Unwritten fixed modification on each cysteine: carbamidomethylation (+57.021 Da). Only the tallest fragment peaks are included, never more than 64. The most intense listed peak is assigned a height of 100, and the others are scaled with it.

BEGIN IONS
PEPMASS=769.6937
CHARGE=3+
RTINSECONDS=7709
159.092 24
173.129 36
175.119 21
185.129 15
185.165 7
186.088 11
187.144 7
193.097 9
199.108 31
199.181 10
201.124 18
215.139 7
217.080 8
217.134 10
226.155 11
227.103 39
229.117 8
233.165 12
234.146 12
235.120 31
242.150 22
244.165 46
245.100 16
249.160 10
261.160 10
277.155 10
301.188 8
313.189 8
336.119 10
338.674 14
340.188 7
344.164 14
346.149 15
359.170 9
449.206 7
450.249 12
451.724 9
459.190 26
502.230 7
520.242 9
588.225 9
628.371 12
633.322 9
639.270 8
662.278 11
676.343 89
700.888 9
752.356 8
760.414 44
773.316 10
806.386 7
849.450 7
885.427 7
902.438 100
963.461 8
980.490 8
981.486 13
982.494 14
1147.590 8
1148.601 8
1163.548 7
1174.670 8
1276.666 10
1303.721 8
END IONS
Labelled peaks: y1 at 175.119, y3 at 450.249, y5 at 676.343, y5^2 at 338.674, y7 at 902.438, y7^2 at 451.724, b2 at 185.129, b3 at 242.150, b5 at 520.242, b6 at 633.322, b5-18 at 502.230, int. GYD at 336.119, int. PM(ox)V at 344.164, int. LGYD at 449.206, int. PM(ox)VD at 459.190
Best candidate: ALGYDLPM(ox)VDEGQPEPEFQR
Assignment confidence: 0.90
Modifications: oxidation on M8
Molecular formula: C101H151N25O35S
Theoretical neutral mass: 2306.0525 Da
Matched intensity: 36%
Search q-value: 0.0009
Source protein: Spectrin alpha chain (spc-1, Q21408)
Position in protein: 2313-2332
Organism: Caenorhabditis elegans
Neutral mass: 2306.059 Da
Order not shown by the fragments: A1-L2, Y4-D5, P7-Q13, P14-E15, P16-E17, F18-Q19

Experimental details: The study's record names Caenorhabditis elegans and Homo sapiens. Proteolysis: trypsin. Peptides were fragmented with HCD and the spectra were recorded on Q Exactive HF.